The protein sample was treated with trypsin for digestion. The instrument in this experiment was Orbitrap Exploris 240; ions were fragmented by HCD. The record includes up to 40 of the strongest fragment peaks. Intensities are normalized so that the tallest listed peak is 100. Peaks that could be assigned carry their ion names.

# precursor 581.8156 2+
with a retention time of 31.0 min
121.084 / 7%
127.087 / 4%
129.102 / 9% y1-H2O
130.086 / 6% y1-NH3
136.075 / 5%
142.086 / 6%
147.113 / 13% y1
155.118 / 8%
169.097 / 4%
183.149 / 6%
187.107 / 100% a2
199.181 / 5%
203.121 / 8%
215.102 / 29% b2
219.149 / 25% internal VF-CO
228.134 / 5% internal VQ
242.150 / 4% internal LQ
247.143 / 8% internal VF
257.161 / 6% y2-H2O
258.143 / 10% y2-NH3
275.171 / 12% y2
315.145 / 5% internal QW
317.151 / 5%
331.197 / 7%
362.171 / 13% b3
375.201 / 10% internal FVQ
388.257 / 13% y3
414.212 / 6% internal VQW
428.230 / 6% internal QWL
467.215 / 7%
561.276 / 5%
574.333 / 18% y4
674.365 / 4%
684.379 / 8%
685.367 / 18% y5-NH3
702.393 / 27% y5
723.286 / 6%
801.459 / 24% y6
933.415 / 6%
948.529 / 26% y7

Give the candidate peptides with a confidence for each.
DVFVQWLQK (near certain)

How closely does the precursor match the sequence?
Calc. m/z 581.8164, error -1.4 ppm.

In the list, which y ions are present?
y1, y2, y3, y4, y5, y6 and y7.

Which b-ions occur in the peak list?
b2 and b3.